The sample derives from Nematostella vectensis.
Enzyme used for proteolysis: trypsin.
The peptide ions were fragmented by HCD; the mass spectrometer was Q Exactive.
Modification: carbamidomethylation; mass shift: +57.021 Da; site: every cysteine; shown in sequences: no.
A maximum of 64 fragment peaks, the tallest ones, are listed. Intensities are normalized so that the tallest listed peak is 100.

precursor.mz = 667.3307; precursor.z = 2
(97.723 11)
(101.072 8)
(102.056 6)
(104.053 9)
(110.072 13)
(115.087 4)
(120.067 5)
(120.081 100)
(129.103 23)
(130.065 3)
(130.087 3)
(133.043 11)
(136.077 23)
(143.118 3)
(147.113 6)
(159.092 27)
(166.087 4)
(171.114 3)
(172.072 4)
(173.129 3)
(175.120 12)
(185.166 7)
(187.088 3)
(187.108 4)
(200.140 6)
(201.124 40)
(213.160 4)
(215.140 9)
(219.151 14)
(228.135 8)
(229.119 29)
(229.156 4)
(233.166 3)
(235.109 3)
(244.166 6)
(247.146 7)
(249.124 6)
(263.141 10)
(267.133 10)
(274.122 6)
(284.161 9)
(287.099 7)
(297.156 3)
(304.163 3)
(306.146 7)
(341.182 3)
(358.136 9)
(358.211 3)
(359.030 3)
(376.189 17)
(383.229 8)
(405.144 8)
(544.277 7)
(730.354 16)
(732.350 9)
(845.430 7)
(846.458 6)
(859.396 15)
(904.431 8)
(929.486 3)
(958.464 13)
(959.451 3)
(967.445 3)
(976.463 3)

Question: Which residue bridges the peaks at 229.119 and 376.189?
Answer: The match is phenylalanine (F): gap 147.070, residue mass 147.068.

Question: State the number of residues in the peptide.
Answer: A total of 11 residues.

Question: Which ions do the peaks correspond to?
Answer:
F immonium	120.08
a2	201.12
b2	229.12
W immonium	159.09
y1-H2O	129.10
b3	376.19
y6	730.35
y7	859.40
internal FV-CO	219.15
y8	958.46
internal FV	247.15
y5	544.28
E immonium	102.06
y2	244.17
y1	147.11
y3-NH3	341.18
y3	358.21
y1-NH3	130.09

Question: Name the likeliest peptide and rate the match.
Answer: {"DLFVEWADNPK": "99%"}